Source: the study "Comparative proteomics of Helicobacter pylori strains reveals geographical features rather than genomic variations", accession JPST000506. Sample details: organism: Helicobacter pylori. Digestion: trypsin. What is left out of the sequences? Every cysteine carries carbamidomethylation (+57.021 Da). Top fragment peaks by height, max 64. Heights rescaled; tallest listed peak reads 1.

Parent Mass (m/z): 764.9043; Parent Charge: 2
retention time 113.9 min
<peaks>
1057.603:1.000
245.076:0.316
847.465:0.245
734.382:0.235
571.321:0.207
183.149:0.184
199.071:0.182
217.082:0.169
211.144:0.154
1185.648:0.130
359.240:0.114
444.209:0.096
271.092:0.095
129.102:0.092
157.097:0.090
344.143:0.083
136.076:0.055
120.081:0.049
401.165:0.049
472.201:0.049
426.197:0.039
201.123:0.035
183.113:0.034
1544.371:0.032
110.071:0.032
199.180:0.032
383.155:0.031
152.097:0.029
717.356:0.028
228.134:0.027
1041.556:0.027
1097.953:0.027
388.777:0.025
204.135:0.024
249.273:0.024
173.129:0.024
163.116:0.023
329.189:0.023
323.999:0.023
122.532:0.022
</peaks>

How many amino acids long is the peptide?
Residue count: 14.

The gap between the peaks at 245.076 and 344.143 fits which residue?
The gap equals 99.067 and corresponds to valine (V), which has a residue mass of 99.068.

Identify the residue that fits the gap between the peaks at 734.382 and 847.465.
Difference 113.083, in line with leucine or isoleucine (L/I) (residue mass 113.084).

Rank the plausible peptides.
N[Deamidated]EVGAPIIYPDIAR
Probability correct: 98%

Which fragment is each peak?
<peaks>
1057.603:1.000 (y(9))
245.076:0.316 (b(2))
847.465:0.245 (y(7))
734.382:0.235 (y(6))
571.321:0.207 (y(5))
183.149:0.184 (int. PI-CO)
199.071:0.182 (?)
217.082:0.169 (a(2))
211.144:0.154 (int. PI)
1185.648:0.130 (?)
359.240:0.114 (y(3))
444.209:0.096 (a(5))
271.092:0.095 (?)
129.102:0.092 (int. VG-CO)
157.097:0.090 (int. VG)
344.143:0.083 (b(3))
136.076:0.055 (Imm-Y)
120.081:0.049 (?)
401.165:0.049 (b(4))
472.201:0.049 (b(5))
426.197:0.039 (?)
201.123:0.035 (?)
183.113:0.034 (?)
1544.371:0.032 (?)
110.071:0.032 (?)
199.180:0.032 (?)
383.155:0.031 (b(4)-H2O)
152.097:0.029 (?)
717.356:0.028 (y(6)-NH3)
228.134:0.027 (int. VGA)
1041.556:0.027 (?)
1097.953:0.027 (?)
388.777:0.025 (?)
204.135:0.024 (?)
249.273:0.024 (?)
173.129:0.024 (?)
163.116:0.023 (?)
329.189:0.023 (?)
323.999:0.023 (?)
122.532:0.022 (?)
</peaks>

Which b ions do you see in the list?
b2, b3, b4 and b5.